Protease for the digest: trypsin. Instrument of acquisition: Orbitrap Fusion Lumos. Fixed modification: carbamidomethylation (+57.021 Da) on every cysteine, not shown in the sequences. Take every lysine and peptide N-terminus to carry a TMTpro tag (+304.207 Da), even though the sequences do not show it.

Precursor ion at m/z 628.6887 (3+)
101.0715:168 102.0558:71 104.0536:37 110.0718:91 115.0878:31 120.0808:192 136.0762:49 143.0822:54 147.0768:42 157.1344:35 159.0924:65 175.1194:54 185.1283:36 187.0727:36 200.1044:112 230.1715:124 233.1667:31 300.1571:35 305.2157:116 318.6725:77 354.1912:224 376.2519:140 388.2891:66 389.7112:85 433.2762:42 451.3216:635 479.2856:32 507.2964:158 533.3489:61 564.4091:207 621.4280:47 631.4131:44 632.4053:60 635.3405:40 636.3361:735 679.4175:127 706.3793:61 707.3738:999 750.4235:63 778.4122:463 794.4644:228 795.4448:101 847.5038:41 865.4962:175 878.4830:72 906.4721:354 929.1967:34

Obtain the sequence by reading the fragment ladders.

The precursor appears at m/z 628.6887 with charge 3+; its neutral mass is 1883.044 Da.

y series, read from the C-terminus, starting from water plus a proton (19.018):
y1 451.3216: +432.3038 = K(+304.21)
y2 564.4091: +113.0875 = L/I
y4 794.4644: +230.0553 = tentatively D + D
y5 865.4962: +71.0318 = A
From the last y ion to the whole peptide (MH+): 1018.56 = a stretch of undetermined residues

b series read N-terminus first; origin at a proton (1.007):
b1 376.2519: +375.2446 = A with the terminal +304.21
b2 507.2964: +131.0445 = M
b3 636.3361: +129.0397 = E
b4 707.3738: +71.0377 = A
b5 778.4122: +71.0384 = A
b6 906.4721: +128.0599 = Q

The complement of y 865.4962 lies 113.09 from b 906.4721: L/I

Partial sequence: AMEAAQLA[gap 230.0553]LK. Mass does not tell L from I, so L stands for either.

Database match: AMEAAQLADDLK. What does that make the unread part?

230.0553 = DD (calculated 230.054)
Its calculated mass is 1883.032 Da, and the precursor gives 1883.044.

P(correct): 99%
Matched peaks: 451.3216 y1; 564.4091 y2; 794.4644 y4; 865.4962 y5; 376.2519 b1; 507.2964 b2; 636.3361 b3; 707.3738 b4; 778.4122 b5; 906.4721 b6; 115.0878 int(AA-CO); 143.0822 int(AA); 157.1344 int(LA-CO); 185.1283 int(LA); 187.0727 int(AD); 200.1044 int(AQ); 300.1571 int(LAD); 101.0715 imm(Q); 102.0558 imm(E); 104.0536 imm(M); 305.2157 intact tag